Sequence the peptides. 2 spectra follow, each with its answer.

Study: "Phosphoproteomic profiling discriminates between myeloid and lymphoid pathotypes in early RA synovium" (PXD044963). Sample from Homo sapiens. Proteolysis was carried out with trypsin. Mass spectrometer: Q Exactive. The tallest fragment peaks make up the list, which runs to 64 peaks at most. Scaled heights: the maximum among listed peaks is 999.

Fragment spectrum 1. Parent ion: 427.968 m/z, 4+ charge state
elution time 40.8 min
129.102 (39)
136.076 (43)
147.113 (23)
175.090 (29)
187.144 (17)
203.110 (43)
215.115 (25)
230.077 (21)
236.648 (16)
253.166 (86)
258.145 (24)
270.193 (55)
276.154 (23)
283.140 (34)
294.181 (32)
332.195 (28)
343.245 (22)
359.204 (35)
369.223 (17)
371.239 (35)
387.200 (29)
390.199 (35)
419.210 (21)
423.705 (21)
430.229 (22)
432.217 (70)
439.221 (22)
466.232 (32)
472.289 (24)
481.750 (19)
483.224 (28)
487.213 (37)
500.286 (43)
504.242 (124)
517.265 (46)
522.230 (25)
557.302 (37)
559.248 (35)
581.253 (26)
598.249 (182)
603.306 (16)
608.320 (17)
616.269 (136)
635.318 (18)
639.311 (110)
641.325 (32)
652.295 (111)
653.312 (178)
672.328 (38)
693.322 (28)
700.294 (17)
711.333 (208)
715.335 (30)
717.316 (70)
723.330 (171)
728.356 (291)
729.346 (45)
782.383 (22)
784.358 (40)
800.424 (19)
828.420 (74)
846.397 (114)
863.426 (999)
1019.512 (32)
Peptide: LRTEGDGVYTLNNEK, firm, 99%
Assignments:
863.426 → y7-H2O
711.333 → b7-H2O
504.242 → y4
253.166 → b2-NH3
828.420 → b8
432.217 → y7-H2O++
270.193 → b2
729.346 → b7
500.286 → b4
136.076 → imm. Y
129.102 → y1-H2O
672.328 → b6
557.302 → b5
487.213 → y4-NH3
371.239 → b3
390.199 → y3
1019.512 → y9-H2O
387.200 → internal-RTE
472.289 → a4
258.145 → y2-H2O
276.154 → y2
147.113 → y1
343.245 → a3
230.077 → internal-GDG
423.705 → prec-NH3++++
481.750 → y8-H2O++
800.424 → a8
603.306 → b11++

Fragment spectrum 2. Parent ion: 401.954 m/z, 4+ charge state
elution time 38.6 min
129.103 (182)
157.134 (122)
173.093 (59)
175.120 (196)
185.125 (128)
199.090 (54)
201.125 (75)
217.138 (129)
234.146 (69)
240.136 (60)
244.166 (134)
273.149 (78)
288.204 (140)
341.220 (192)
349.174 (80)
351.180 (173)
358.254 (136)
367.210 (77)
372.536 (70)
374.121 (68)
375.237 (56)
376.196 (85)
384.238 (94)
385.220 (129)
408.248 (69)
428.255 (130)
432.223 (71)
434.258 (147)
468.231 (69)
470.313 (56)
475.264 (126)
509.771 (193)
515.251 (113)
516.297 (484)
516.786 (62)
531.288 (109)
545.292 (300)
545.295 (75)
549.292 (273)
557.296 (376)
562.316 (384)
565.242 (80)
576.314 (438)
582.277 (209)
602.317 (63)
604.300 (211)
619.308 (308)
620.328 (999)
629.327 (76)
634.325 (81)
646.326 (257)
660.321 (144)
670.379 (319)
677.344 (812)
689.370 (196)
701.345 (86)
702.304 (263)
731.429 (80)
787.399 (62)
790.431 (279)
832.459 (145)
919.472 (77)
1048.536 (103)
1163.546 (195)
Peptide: IAEKDEEIDQMKR, firm, 99%
Assignments:
677.344 → y5
562.316 → y4
557.296 → b5
545.292 → y4-NH3
790.431 → y6
646.326 → y10++
582.277 → y9++
175.120 → y1
1163.546 → y9
434.258 → y3
660.321 → y5-NH3
157.134 → a2
273.149 → y4-NH3++
919.472 → y7
374.121 → internal-DEE